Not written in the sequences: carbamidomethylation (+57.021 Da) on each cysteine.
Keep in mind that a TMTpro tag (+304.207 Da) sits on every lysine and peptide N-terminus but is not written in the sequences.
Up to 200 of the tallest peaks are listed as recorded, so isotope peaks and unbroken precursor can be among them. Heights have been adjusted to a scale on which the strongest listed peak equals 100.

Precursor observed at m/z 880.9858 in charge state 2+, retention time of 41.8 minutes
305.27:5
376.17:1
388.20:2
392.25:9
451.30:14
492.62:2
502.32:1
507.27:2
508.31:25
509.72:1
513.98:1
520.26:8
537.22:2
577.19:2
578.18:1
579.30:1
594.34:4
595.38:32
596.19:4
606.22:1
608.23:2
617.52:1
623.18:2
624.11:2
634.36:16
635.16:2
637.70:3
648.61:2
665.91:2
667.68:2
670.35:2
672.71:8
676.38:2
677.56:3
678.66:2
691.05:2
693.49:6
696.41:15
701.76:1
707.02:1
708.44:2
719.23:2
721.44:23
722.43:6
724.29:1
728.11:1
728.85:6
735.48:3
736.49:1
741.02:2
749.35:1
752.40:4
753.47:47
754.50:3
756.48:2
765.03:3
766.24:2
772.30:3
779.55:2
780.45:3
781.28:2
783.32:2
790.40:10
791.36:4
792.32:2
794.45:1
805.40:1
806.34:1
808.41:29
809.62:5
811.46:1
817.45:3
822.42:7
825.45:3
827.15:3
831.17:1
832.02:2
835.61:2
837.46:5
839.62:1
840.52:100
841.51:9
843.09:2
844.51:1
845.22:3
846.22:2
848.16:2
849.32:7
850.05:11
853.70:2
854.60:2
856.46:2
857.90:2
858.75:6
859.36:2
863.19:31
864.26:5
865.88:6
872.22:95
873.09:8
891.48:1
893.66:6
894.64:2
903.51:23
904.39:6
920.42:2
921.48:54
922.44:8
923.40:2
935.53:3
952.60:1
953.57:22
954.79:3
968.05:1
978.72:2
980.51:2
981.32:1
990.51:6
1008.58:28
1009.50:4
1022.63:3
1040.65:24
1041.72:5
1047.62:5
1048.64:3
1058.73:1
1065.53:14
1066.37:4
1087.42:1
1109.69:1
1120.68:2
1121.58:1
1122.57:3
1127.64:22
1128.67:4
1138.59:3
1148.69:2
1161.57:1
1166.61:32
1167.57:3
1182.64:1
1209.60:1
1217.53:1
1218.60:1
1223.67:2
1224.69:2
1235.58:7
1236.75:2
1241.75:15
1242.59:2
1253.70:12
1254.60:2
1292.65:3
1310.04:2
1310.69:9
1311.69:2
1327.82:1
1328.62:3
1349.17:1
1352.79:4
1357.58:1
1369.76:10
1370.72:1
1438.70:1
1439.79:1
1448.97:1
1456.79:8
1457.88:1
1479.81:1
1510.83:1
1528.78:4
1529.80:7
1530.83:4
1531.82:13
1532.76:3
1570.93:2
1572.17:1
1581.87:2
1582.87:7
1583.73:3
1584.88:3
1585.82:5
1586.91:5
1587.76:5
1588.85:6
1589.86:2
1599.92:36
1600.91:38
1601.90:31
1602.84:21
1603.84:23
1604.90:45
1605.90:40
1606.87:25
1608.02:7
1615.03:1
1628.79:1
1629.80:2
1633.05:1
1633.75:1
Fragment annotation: 451.30 [y1]; 508.31 [y2]; 595.38 [y3]; 696.41 [y4]; 753.47 [y5]; 840.52 [y6]; 953.57 [y7]; 1040.65 [y8]; 1127.64 [y9]; 1241.75 [y10]; 1369.76 [y11]; 392.25 [b1]; 520.26 [b2]; 634.36 [b3]; 721.44 [b4]; 808.41 [b5]; 921.48 [b6]; 1008.58 [b7]; 1065.53 [b8]; 1166.61 [b9]; 1253.70 [b10]; 1310.69 [b11]; 735.48 [y5-H2O]; 822.42 [y6-H2O]; 935.53 [y7-H2O]; 1022.63 [y8-H2O]; 1223.67 [y10-H2O]; 1352.79 [y11-NH3]; 790.40 [b5-H2O]; 903.51 [b6-H2O]; 990.51 [b7-H2O]; 1047.62 [b8-H2O]; 1148.69 [b9-H2O]; 1235.58 [b10-H2O]; 1292.65 [b11-H2O]; 693.49 [a4]; 780.45 [a5]; 1138.59 [a9]; 872.22 [precursor-H2O^2+]; 596.19 [y3 M+1]; 722.43 [b4 M+1]; 736.49 [y5-H2O M+1]; 754.50 [y5 M+1]; 841.51 [y6 M+1]; 922.44 [b6 M+1]; 1009.50 [b7 M+1]; 1041.72 [y8 M+1]; 1066.37 [b8 M+1]; 1128.67 [y9 M+1]; 1167.57 [b9 M+1]; 1236.75 [b10-H2O M+1]; 1242.59 [y10 M+1]; 1254.60 [b10 M+1]; 1311.69 [b11 M+1]; 1370.72 [y11 M+1]
Peptide candidates:
1. SQNSSISGTSGK	near certain, 99%
Formula: C60[13C]14H127N17[15N]4O27 | Explained intensity: 56% | Bonds covered: 11 of 11 | Observed mass: 1759.957 Da | Order not fixed by the main ion series: none

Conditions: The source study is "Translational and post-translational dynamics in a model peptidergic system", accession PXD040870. The analysed material came from Rattus norvegicus. The sample: strain: Sprague Dawley; material: supraoptic nucleus (neuronal cell bodies); group: treatments mixed within TMT plex: control and 48 h water deprivation; fraction: 13. Proteins were digested with trypsin. Spectra were acquired by CID fragmentation; the instrument was Orbitrap Fusion Lumos. Fragments were measured at unit resolution, so match them within 0.5 m/z.